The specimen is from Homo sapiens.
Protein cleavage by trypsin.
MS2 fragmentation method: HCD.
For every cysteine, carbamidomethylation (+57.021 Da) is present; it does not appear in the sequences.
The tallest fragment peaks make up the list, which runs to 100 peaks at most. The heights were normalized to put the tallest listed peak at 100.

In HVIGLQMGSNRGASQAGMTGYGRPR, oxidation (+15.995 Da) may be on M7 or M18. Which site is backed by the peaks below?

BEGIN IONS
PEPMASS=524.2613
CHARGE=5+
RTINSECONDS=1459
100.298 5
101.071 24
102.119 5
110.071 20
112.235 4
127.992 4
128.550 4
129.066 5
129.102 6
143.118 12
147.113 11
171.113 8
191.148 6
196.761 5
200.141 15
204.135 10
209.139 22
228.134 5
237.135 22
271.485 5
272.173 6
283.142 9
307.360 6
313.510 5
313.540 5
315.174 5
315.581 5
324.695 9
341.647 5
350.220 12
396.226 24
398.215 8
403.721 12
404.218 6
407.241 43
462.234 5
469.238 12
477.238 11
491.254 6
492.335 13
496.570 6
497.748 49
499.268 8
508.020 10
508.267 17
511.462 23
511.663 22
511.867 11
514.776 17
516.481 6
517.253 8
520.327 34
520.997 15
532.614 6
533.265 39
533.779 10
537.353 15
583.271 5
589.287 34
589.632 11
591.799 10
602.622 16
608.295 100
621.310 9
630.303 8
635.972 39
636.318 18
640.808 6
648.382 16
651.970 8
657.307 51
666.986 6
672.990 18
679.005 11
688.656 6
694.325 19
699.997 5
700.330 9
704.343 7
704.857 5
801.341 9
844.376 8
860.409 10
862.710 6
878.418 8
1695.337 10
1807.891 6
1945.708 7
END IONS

Localization to M7 is in line with y9²⁺ at 497.748, y10²⁺ at 533.265 and y18³⁺ at 608.295; localization to M18 is not. Position of the modification: M7. Written out: HVIGLQM(ox)GSNRGASQAGMTGYGRPR.

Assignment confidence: confident
Fragment matches: {"y18³⁺": 608.295, "b20³⁺": 657.307, "y9²⁺": 497.748, "b4": 407.241, "y10²⁺": 533.265, "b5": 520.327, "y17³⁺": 589.287, "imm Q": 101.071, "prec-CH4SO⁵⁺": 511.462, "prec-CH4SO⁵⁺ iso1": 511.663, "b2": 237.135, "a2": 209.139, "imm H": 110.071, "b6": 648.382, "y7²⁺": 403.721, "internal IG-CO": 143.118, "y8²⁺": 469.238, "b3": 350.220, "prec-CH4SO⁵⁺ iso2": 511.867, "b6²⁺": 324.695, "y20³⁺ iso1": 700.330, "b7²⁺": 398.215, "internal IG": 171.113, "b14-NH3²⁺": 704.343, "y12²⁺": 640.808, "y2": 272.173, "internal GA": 129.066, "y20³⁺": 699.997}